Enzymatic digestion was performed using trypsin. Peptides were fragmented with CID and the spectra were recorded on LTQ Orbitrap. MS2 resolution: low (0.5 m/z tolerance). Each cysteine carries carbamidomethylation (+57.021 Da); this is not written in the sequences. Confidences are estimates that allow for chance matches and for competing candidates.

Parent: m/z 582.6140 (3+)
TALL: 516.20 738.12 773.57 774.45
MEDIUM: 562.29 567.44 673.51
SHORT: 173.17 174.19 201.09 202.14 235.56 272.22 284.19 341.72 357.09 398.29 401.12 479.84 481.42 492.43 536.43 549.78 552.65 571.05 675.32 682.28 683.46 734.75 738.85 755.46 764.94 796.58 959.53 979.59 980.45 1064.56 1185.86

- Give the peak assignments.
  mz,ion
173.17,a2
201.09,b2
235.56,y4++
284.19,y5++
341.72,y6++
398.29,y7++
479.84,y8++
492.43,y12+++
516.20,y13+++
567.44,y5
673.51,y11++
738.12,y12++
773.57,y13++
1064.56,b9

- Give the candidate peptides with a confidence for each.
  TVAECNIYLDPHSAR (99%)

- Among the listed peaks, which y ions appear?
  y4, y5, y6, y7, y8, y11, y12 and y13.

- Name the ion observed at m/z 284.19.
  m/z 284.19: y5++, the last 5 residues (PHSAR), charge 2+.

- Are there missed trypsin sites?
  None were missed.